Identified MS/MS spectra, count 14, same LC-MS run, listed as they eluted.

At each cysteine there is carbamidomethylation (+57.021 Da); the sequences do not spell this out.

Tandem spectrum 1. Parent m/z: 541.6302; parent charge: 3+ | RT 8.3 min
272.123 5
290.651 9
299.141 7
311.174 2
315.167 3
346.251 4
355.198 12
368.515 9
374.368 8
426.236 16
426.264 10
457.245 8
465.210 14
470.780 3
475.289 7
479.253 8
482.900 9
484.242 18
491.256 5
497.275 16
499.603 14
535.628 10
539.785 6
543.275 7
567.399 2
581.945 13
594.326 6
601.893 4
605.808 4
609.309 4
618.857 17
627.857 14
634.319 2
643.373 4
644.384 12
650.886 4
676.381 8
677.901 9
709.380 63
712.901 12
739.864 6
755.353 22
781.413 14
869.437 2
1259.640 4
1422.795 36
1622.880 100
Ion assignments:
| m/z | ion |
|---|---|
| 346.251 | y3 +AKK |
| 475.289 | y4 +E |
| 643.373 | y6 +PA |
| 627.857 | y11^2 |
| 676.381 | y12^2 +P |
| 1422.795 | y13 +A |
| 272.123 | b3 +AEA |
| 497.275 | b5 +PK |
| 755.353 | b7 +EE |
| 618.857 | y11-H2O^2 |
| 479.253 | b5-H2O |
| 1259.640 | b12-H2O |
| 535.628 | prec-H2O^3 |
| 1622.880 | prec |
| 355.198 | int PKE |
| 426.236 | int EAPK |
| 484.242 | int PKEE |
| 594.326 | int PKPAEA |
Proposed peptides: {"AEAPKEEPKPAEAKK": "99%"}
Measured neutral mass: 1621.869 Da

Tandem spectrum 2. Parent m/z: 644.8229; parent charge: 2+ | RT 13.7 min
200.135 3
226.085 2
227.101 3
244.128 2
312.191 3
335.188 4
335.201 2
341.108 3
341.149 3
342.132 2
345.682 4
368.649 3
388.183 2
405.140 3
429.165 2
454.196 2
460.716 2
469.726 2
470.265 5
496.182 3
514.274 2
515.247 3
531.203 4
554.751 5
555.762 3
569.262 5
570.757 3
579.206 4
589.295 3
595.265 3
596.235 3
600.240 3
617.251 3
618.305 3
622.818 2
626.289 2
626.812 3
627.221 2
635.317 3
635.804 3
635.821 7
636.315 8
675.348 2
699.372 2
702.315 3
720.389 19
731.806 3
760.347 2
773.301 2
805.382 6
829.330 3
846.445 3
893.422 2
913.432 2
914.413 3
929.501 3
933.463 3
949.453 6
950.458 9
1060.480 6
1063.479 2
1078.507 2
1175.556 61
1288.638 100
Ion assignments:
| m/z | ion |
|---|---|
| 335.188 | y3 +STK |
| 720.389 | y8 |
| 949.453 | y10 +ND |
| 1078.507 | y11 +E |
| 1175.556 | y12 +P |
| 569.262 | b5 |
| 1060.480 | y11-H2O |
| 312.191 | a3 |
| 635.821 | prec-H2O^2 |
| 636.315 | prec-NH3^2 |
| 1288.638 | prec |
| 341.149 | int PEN |
Proposed peptides: {"LPENDSGAAVSTK": "90%"}
Measured neutral mass: 1287.631 Da

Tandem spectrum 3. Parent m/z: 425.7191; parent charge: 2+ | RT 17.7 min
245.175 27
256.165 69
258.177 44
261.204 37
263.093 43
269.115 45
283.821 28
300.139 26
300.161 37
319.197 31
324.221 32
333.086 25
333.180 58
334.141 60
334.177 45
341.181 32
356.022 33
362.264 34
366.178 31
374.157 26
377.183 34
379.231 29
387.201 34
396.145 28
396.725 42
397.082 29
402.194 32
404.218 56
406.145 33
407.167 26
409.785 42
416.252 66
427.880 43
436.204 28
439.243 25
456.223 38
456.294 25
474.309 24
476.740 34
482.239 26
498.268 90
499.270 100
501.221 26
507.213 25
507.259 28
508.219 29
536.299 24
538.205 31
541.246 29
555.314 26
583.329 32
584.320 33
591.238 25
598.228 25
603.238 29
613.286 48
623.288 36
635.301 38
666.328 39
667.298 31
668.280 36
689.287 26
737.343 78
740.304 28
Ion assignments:
| m/z | ion |
|---|---|
| 333.180 | y3 +EGK |
| 404.218 | y4 +A |
| 737.343 | y7 +ADF |
| 300.161 | b3 +IAD |
Proposed peptides: {"IADFAEGK": "90%"}
Measured neutral mass: 849.424 Da

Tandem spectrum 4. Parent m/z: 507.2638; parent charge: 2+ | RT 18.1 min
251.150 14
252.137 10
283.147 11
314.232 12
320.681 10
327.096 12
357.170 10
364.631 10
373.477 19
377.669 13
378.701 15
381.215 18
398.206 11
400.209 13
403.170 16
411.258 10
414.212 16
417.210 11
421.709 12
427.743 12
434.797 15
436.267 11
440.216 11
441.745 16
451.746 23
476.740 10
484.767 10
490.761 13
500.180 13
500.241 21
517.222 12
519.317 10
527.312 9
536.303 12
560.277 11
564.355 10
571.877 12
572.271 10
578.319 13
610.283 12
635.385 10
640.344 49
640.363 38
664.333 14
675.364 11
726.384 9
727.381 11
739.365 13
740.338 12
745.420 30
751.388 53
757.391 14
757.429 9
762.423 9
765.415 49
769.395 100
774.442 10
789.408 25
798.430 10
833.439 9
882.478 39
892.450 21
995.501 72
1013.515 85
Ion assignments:
| m/z | ion |
|---|---|
| 640.344 | y5 |
| 320.681 | y5^2 |
| 769.395 | y6 +E |
| 882.478 | y7 +L |
| 441.745 | y7^2 |
| 751.388 | y6-H2O |
| 1013.515 | prec |
Proposed peptides: {"MLENLTHR": "90%"}
Measured neutral mass: 1012.513 Da

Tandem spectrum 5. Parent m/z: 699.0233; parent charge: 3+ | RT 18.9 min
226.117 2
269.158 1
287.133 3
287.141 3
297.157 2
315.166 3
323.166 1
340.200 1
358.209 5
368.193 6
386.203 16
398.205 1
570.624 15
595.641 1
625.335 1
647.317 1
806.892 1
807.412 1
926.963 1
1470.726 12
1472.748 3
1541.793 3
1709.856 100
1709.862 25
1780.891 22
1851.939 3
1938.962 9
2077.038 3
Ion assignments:
| m/z | ion |
|---|---|
| 1470.726 | y15 |
| 1709.856 | y18 +PAA |
| 1780.891 | y19 +A |
| 1851.939 | y20 +A |
| 1938.962 | y21 +S |
| 315.166 | b4 |
| 386.203 | b5 +A |
| 625.335 | b8 +PAA |
| 226.117 | b3-H2O |
| 297.157 | b4-H2O |
| 368.193 | b5-H2O |
| 358.209 | a5 |
Proposed peptides: {"GVSAAPAAPVAARPASSADDASR": "90%"}
Measured neutral mass: 2094.048 Da

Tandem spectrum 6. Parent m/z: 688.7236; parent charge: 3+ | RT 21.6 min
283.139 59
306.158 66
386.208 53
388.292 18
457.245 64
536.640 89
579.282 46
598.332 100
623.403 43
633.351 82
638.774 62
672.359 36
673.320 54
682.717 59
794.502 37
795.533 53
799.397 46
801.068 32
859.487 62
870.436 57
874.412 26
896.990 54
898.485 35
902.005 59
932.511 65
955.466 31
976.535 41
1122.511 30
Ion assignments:
| m/z | ion |
|---|---|
| 388.292 | y3 +LKK |
| 896.990 | y17^2 |
| 598.332 | y17^3 |
| 932.511 | y18^2 +A |
| 386.208 | b4 |
| 457.245 | b5 +A |
| 682.717 | prec-H2O^3 |
| 306.158 | int APH |
Proposed peptides: {"LSANADGKVSETVVAPHLKK": "90%"}
Measured neutral mass: 2063.149 Da

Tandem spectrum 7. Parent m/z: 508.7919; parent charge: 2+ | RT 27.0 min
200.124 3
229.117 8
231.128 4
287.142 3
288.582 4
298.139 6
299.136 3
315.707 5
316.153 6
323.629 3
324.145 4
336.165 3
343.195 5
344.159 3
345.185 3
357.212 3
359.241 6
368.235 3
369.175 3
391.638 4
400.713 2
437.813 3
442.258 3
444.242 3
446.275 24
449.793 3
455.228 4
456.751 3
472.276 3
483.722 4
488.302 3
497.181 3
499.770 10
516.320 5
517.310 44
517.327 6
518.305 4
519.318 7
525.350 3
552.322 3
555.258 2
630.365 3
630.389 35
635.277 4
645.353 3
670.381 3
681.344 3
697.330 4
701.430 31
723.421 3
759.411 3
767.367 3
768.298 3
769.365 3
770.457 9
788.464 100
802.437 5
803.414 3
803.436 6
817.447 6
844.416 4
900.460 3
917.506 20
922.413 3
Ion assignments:
| m/z | ion |
|---|---|
| 359.241 | y3 +IAR |
| 446.275 | y4 +S |
| 517.310 | y5 +A |
| 630.389 | y6 +L |
| 701.430 | y7 +A |
| 788.464 | y8 +S |
| 917.506 | y9 +E |
| 229.117 | b2 +VE |
| 316.153 | b3 +S |
| 770.457 | y8-H2O |
| 298.139 | b3-H2O |
| 369.175 | b4-H2O |
Proposed peptides: {"VESALASIAR": "99%"}
Measured neutral mass: 1015.569 Da

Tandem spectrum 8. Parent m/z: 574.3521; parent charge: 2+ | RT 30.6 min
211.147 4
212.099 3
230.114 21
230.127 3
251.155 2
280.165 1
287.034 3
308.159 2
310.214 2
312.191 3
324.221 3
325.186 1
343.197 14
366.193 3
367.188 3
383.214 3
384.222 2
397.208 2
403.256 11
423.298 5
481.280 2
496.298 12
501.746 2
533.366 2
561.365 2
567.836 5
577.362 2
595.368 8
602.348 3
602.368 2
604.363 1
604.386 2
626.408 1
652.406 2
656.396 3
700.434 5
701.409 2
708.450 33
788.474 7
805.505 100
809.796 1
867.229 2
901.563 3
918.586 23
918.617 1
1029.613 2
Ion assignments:
| m/z | ion |
|---|---|
| 383.214 | y3 +HAR |
| 496.298 | y4 +I |
| 595.368 | y5 +V |
| 708.450 | y6 +L |
| 805.505 | y7 +P |
| 403.256 | y7^2 |
| 918.586 | y8 +L |
| 230.114 | b2 +TQ |
| 343.197 | b3 +L |
| 652.406 | b6 +PLV |
| 366.193 | y3-NH3 |
| 788.474 | y7-NH3 |
| 901.563 | y8-NH3 |
| 1029.613 | y9-NH3 |
| 325.186 | b3-H2O |
| 310.214 | int PLV |
| 423.298 | int LPLV |
Proposed peptides: {"TQLPLVIHAR": "99%"}
Measured neutral mass: 1146.690 Da

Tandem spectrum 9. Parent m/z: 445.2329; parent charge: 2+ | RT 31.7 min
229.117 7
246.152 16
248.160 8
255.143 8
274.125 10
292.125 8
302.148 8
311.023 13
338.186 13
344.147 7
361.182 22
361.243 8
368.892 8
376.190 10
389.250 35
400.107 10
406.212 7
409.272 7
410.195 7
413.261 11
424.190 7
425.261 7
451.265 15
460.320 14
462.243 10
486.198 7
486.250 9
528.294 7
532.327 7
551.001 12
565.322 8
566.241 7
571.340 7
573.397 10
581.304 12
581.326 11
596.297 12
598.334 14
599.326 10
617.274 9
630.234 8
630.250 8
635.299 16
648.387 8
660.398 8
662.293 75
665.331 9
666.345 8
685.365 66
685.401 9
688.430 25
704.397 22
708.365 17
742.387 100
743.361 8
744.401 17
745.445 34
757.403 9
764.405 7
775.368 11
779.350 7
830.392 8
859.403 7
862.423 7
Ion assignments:
| m/z | ion |
|---|---|
| 451.265 | y3 +IYR |
| 598.334 | y4 +F |
| 685.365 | y5 +S |
| 742.387 | y6 +G |
| 292.125 | b3 +FGS |
| 581.304 | y4-NH3 |
Proposed peptides: {"FGSFIYR": "99%"}
Measured neutral mass: 888.451 Da

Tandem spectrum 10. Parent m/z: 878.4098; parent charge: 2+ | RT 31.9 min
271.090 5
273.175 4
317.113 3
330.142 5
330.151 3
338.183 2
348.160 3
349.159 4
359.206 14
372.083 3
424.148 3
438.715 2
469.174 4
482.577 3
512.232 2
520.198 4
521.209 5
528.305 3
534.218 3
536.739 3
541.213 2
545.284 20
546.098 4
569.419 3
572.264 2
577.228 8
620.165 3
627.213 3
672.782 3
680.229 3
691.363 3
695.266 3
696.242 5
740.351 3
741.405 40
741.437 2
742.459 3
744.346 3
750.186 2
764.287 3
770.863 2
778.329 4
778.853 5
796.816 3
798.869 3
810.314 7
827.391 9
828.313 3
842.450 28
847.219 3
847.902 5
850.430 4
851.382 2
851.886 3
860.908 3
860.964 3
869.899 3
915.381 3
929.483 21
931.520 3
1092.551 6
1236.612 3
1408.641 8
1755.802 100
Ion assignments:
| m/z | ion |
|---|---|
| 359.206 | y3 +SPR |
| 545.284 | y4 +W |
| 741.405 | y6 +PV |
| 842.450 | y7 +T |
| 929.483 | y8 +S |
| 1092.551 | y9 +Y |
| 1236.612 | y11 +GS |
| 1408.641 | y13 +GD |
| 348.160 | b3 +ISM[Oxidation] |
| 577.228 | b6 +GDG |
| 330.151 | b3-H2O |
| 869.899 | prec-NH3^2 |
| 1755.802 | prec |
Proposed peptides: {"ISM[Oxidation]GDGSYSTPVWSPR": "99%"}
Measured neutral mass: 1754.805 Da

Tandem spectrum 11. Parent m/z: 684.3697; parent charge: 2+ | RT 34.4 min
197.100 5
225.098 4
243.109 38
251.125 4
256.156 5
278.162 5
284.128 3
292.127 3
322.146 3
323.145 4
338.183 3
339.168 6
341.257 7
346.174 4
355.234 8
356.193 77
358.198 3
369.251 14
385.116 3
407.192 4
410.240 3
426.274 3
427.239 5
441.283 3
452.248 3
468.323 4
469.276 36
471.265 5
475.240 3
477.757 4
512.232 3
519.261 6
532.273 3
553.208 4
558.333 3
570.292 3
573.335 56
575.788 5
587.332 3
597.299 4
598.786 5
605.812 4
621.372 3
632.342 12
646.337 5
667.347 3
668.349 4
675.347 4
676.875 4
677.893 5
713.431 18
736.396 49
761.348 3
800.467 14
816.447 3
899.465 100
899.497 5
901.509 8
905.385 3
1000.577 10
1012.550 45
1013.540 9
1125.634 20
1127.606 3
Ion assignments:
| m/z | ion |
|---|---|
| 573.335 | y5 |
| 736.396 | y6 +Y |
| 899.465 | y7 +Y |
| 1012.550 | y8 +I |
| 1125.634 | y9 +L |
| 243.109 | b2 +NQ |
| 356.193 | b3 +L |
| 469.276 | b4 +I |
| 632.342 | b5 +Y |
| 278.162 | y5-H2O^2 |
| 225.098 | b2-H2O |
| 338.183 | b3-H2O |
| 339.168 | b3-NH3 |
| 452.248 | b4-NH3 |
| 441.283 | a4 |
| 355.234 | int QLI |
Proposed peptides: {"NQLIYYPTVTR": "99%"}
Measured neutral mass: 1366.725 Da

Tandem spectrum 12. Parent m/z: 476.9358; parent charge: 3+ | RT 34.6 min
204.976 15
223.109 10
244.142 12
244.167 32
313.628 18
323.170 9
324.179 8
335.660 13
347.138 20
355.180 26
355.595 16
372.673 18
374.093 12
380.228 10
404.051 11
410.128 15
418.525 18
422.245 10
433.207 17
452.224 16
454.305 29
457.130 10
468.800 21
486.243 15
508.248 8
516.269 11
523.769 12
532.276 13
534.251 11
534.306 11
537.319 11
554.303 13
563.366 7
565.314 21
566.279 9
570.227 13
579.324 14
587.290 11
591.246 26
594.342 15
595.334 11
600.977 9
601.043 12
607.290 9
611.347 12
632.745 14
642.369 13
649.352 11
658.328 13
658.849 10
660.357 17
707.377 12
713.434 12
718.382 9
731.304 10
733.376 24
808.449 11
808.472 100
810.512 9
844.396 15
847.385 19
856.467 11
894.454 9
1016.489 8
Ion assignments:
| m/z | ion |
|---|---|
| 244.167 | y2 +PK |
| 454.305 | y4 +PL |
| 808.472 | y7 +PAW |
| 718.382 | b6 |
| 649.352 | y11-H2O^2 |
Proposed peptides: {"LESYKPAWPLPK": "90%"}
Measured neutral mass: 1427.786 Da

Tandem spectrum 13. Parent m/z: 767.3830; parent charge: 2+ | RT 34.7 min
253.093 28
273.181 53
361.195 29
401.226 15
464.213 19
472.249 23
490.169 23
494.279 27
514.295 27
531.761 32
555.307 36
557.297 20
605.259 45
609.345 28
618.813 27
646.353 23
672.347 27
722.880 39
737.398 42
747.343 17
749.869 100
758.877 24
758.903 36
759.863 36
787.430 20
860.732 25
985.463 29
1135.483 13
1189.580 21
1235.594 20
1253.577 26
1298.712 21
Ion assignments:
| m/z | ion |
|---|---|
| 605.259 | y5 |
| 747.343 | y7 +AA |
| 531.761 | y10^2 +TTL |
| 401.226 | b3 +LWT |
| 472.249 | b4 +A |
| 787.430 | b7 +TTL |
| 555.307 | b5-H2O |
| 758.877 | prec-NH3^2 |
Proposed peptides: {"LWTATTLAAEDDAR": "90%"}
Measured neutral mass: 1532.751 Da

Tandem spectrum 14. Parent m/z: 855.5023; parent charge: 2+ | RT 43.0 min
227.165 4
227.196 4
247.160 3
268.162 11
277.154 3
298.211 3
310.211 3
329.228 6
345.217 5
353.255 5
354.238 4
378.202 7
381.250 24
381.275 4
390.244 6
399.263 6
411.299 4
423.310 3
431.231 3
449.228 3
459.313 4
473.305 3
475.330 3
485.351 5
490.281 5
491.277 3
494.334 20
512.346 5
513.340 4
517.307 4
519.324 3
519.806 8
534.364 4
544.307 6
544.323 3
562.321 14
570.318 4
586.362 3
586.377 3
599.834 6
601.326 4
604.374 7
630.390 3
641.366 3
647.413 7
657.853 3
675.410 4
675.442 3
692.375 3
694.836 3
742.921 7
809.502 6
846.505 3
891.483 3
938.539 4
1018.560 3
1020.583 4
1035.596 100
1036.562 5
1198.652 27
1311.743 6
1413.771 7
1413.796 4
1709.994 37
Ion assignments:
| m/z | ion |
|---|---|
| 809.502 | y7 |
| 938.539 | y8 +E |
| 1035.596 | y9 +P |
| 1198.652 | y10 +Y |
| 599.834 | y10^2 |
| 1311.743 | y11 +L |
| 298.211 | b3 +LLA |
| 399.263 | b4 +T |
| 512.346 | b5 +L |
| 675.410 | b6 +Y |
| 1018.560 | y9-NH3 |
| 381.250 | b4-H2O |
| 494.334 | b5-H2O |
| 647.413 | a6 |
| 846.505 | prec-H2O^2 |
| 1709.994 | prec |
| 277.154 | int LY |
| 378.202 | int TLY |
Proposed peptides: {"LLATLYPETIHIVAR": "90%"}
Measured neutral mass: 1708.990 Da

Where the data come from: Material from Brucella abortus was analysed. Cells lysed with DDM buffer and sonicated; avidin blocking; MpcA-StrepTag affinity purification on MagStrep XT beads; FASP tryptic digestion; LC-MS/MS on a timsTOF Pro. Conditions of this sample: material: cell lysate; extract: Strep-tag affinity pull-down of MpcA (MagStrep XT beads). The proteins had been digested by trypsin. Acquired on timsTOF Pro.